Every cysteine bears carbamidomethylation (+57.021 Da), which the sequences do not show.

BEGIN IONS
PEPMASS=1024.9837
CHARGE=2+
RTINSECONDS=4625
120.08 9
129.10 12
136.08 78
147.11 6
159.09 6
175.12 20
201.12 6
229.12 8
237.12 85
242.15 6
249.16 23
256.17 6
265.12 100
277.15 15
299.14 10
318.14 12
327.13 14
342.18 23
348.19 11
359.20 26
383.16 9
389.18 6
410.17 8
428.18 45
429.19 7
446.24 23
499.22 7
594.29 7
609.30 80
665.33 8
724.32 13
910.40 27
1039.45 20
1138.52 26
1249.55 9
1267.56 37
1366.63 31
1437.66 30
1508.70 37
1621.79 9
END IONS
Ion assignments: {"175.12": "y1 +R", "359.20": "y3 +PS", "446.24": "y4 +S", "609.30": "y5 +Y", "724.32": "y6 +D", "910.40": "y7 +W", "1039.45": "y8 +E", "1138.52": "y9 +V", "1267.56": "y10 +E", "1366.63": "y11 +V", "1437.66": "y12 +A", "1508.70": "y13 +A", "1621.79": "y14 +I", "265.12": "b2 +TY", "428.18": "b3 +Y", "342.18": "y3-NH3", "1249.55": "y10-H2O", "410.17": "b3-H2O", "594.29": "b5-H2O", "665.33": "b6-H2O", "237.12": "a2", "201.12": "internal VE-CO", "229.12": "internal VE", "242.15": "internal AAV", "249.16": "internal YI-CO", "256.17": "internal IAA", "277.15": "internal YI", "299.14": "internal YY-CO", "327.13": "internal YY", "348.19": "internal YIA", "136.08": "immonium Y", "159.09": "immonium W"}
Hits: {"TYYIAAVEVEWDYSPSR": 0.99}
PTMs: none
Calculated monoisotopic mass: 2047.9527 Da
Mass error: +0.1 ppm
Explained intensity: 93%
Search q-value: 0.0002
Order not fixed by the main ion series: T1-Y2, P15-S16

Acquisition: Peptides were generated by digestion with trypsin. Which instrument? Q Exactive.